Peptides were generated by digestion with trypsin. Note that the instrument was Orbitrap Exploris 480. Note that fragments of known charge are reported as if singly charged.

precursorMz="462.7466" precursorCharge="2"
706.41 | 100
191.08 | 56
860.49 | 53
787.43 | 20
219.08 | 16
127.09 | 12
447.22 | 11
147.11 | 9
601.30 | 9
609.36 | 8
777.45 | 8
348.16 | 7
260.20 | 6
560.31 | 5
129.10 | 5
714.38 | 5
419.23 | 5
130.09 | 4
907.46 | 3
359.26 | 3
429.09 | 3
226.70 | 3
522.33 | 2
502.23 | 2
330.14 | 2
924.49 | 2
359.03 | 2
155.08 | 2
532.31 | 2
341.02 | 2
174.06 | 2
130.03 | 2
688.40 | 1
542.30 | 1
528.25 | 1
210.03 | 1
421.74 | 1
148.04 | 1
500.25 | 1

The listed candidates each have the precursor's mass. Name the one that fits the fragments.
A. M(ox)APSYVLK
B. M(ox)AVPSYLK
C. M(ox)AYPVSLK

M(ox)APSYVLK, labeled A. Count of matched b and y ions: 8 for A, 6 for B and 5 for C.

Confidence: 0.99
What each peak is:
129.10 y1-H2O
130.09 y1-NH3
147.11 y1
155.08 b2-CH4SO
191.08 a2
219.08 b2
260.20 y2
330.14 internal-PSY-H2O
348.16 internal-PSY
359.26 y3
447.22 internal-PSYV
502.23 b5-CH4SO
522.33 y4
560.31 internal-PSYVL
601.30 b6-CH4SO
609.36 y5
688.40 y6-H2O
706.41 y6
714.38 b7-CH4SO
777.45 y7
924.49 prec